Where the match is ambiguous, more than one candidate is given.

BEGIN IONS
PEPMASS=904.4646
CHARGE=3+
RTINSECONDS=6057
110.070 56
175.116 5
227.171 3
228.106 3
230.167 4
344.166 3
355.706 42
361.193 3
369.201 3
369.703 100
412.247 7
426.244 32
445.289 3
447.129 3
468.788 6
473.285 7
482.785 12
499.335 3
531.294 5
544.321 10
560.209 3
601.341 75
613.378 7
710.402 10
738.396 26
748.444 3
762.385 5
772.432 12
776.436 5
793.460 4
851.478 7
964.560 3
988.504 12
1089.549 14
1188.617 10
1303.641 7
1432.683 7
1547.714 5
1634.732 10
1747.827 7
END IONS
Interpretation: (tmt)-SGVAGHLILSDEDVTSELQGLWR
Confidence: 99%
Modifications: a TMT 6/10/11-plex tag on the N-terminus; Elemental formula: C116[13C]4H192N31[15N]O39; Theoretical neutral mass: 2710.4129 Da; Source protein: Plexin-B1 (Plxnb1, Q8CJH3); Location: 1793-1815; Species: Mus musculus
Peak identities: 175.116: y1, 361.193: y2, 531.294: y4, 772.432: y6, 988.504: y8, 1089.549: y9, 1188.617: y10, 1303.641: y11, 1432.683: y12, 1547.714: y13, 1634.732: y14, 1747.827: y15, 473.285: b3, 544.321: b4, 601.341: b5, 738.396: b6, 369.703: b6++, 851.478: b7, 426.244: b7++, 964.560: b8, 482.785: b8++, 762.385: b13++, 344.166: y2-NH3, 445.289: a3, 710.402: a6, 227.171: LI internal, 412.247: LQGL internal, 447.129: SDED internal, 110.070: Imm-H, 230.167: intact tag

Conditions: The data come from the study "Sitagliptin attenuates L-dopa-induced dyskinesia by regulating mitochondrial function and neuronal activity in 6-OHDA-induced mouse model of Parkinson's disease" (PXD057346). The analysed material came from Mus musculus. Sample details: run type: fraction series; material: striatum; mixed conditions: vehicle + L-dopa and sitagliptin + L-dopa; fraction: fraction 01. The protein sample was treated with trypsin for digestion. Tandem mass spectra were obtained on Orbitrap Exploris 240 by means of HCD fragmentation.